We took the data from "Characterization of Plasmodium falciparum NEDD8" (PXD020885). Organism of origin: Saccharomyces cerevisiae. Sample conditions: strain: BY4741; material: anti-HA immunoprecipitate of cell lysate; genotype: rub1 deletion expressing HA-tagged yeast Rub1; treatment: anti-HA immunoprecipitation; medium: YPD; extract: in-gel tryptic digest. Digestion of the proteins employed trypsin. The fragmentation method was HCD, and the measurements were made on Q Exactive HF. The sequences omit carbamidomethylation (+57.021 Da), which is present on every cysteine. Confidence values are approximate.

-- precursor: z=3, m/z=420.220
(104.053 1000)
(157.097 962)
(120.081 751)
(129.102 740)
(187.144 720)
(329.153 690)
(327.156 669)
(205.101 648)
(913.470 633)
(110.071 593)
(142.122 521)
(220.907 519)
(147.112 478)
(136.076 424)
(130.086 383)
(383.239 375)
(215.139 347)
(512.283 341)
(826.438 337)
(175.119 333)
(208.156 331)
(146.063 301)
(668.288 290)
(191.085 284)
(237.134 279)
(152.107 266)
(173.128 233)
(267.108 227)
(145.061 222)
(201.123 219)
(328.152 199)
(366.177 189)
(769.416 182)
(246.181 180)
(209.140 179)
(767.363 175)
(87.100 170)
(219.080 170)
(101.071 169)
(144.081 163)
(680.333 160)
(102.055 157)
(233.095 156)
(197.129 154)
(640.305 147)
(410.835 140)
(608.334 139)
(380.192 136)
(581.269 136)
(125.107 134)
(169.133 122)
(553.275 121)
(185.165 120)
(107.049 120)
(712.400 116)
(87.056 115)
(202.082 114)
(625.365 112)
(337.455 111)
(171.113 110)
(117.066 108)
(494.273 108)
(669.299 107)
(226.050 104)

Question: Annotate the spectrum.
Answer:
y1: 147.112
y2: 246.181
y3: 383.239
y4: 512.283
y5: 625.365
y6: 712.400
y7: 769.416
y8: 826.438
y9: 913.470
b2: 215.139
y1-H2O: 129.102
y1-NH3: 130.086
y4-H2O: 494.273
y5-NH3: 608.334
b2-H2O: 197.129
a2: 187.144
int(SGG): 202.082
int(EHV): 366.177
int(IEH): 380.192
Imm-E: 102.055
Imm-M: 104.053
Imm-H: 110.071

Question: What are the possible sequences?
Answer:
  LTMSGGSIEHVK - near certain, 99%

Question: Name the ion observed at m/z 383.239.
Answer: Identity of m/z 383.239: y3 - the last 3 residues (HVK), charge 1+.